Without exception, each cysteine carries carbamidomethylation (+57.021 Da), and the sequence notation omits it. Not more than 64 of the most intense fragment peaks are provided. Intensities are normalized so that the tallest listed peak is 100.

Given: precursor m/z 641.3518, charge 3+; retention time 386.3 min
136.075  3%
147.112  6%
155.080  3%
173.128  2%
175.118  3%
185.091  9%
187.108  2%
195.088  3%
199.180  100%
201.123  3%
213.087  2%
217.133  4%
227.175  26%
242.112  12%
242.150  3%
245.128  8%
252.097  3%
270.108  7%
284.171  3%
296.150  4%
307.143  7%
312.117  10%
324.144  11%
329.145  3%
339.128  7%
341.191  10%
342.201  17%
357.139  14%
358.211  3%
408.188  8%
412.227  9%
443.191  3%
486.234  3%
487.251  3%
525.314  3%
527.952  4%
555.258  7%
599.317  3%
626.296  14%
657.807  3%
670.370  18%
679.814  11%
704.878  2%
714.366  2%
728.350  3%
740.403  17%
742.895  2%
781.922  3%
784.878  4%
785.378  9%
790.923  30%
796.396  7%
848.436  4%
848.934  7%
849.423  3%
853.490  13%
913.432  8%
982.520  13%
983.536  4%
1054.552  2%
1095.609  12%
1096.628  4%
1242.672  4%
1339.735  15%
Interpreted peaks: y1 = 147.112, PG internal = 155.080, LS-CO internal = 173.128, SP internal = 185.091, GH internal = 195.088, a2 = 199.180, LS internal = 201.123, DP internal = 213.087, PF-CO internal = 217.133, b2 = 227.175, PGS internal = 242.112, QL internal = 242.150, PF internal = 245.128, DPG internal = 270.108, y2 = 284.171, y3 = 341.191, b3 = 342.201, DPGS internal = 357.139, PFL internal = 358.211, y4 = 412.227, PGSPF internal = 486.234, PFLE internal = 487.251, y5 = 525.314, PGSPFL internal = 599.317, y12(2+) = 670.370, y13-H2O(2+) = 704.878, y7 = 740.403, y15-H2O(2+) = 781.922, y15(2+) = 790.923, y16(2+) = 848.436, y16(2+) 13C = 848.934, y8 = 853.490, y9 = 982.520, y10 = 1095.609, y11 = 1242.672, y12 = 1339.735
Top candidate: LIDPGSPFLELSQLAGHK (prob. 99%)
Mods: none
Formula: C88H140N22O26
Bond coverage: 13 of 17
Protein match: methylcrotonoyl-CoA carboxylase (TRIADDRAFT_37004, B3RHY6)
Protein positions: 42-59
Residues the ladder does not order: P4-S6, S12-Q13

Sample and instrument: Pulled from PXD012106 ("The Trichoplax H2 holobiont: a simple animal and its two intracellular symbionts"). The biological source of the sample is Trichoplax sp. H2. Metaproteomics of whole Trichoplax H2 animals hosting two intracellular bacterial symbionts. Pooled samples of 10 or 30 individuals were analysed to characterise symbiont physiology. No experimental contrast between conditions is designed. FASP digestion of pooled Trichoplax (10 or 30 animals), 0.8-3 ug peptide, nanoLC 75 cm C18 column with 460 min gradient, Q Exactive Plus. Experimental condition: material: whole animals. Protease: trypsin. The peptide ions were fragmented by HCD.